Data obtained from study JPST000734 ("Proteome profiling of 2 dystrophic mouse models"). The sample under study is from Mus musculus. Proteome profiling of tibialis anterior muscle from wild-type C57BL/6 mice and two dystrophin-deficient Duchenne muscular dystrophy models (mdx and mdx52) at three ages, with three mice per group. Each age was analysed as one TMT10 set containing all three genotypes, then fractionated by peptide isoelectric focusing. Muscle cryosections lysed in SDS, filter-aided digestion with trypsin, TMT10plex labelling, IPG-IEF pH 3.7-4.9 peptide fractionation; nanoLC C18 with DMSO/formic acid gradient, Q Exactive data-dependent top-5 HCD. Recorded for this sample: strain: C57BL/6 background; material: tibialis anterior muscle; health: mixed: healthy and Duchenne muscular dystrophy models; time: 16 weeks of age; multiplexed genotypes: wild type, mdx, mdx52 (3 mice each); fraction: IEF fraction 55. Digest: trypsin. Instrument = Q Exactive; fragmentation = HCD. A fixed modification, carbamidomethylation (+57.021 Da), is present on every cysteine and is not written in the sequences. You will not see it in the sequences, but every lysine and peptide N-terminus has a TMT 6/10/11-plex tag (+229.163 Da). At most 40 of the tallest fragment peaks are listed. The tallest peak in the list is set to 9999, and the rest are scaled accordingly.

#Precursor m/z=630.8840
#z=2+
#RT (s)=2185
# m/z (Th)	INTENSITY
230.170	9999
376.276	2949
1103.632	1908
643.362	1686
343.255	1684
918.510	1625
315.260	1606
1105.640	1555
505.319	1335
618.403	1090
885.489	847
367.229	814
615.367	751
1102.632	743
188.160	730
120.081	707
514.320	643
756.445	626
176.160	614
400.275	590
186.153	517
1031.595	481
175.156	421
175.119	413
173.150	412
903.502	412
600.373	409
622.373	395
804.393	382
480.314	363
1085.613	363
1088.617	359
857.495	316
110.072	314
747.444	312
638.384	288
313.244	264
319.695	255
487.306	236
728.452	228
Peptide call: IGNELEK
Confidence: confident, 99%
Lower-ranked matches: none in contention
Mods: only the fixed ones
Calculated mass: 1259.7491 Da
Precursor mass error: +3.4 ppm
Bonds covered: 6 of 6
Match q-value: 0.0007
Protein match: Tight junction protein 2 (Tjp2, Q9Z0U1)
Location: 630-636
Observed mass: 1259.753 Da
Residues the ladder does not order: none
Annotation:
* 230.170 = tag ion
* 315.260 = a_1+
* 343.255 = b_1+
* 376.276 = y_1+
* 400.275 = b_2+
* 487.306 = y_2-H2O+
* 505.319 = y_2+
* 514.320 = b_3+
* 615.367 = a_4+
* 618.403 = y_3+
* 622.373 = precursor-NH3++
* 643.362 = b_4+
* 728.452 = a_5+
* 747.444 = y_4+
* 756.445 = b_5+
* 857.495 = a_6+
* 885.489 = b_6+
* 918.510 = y_6+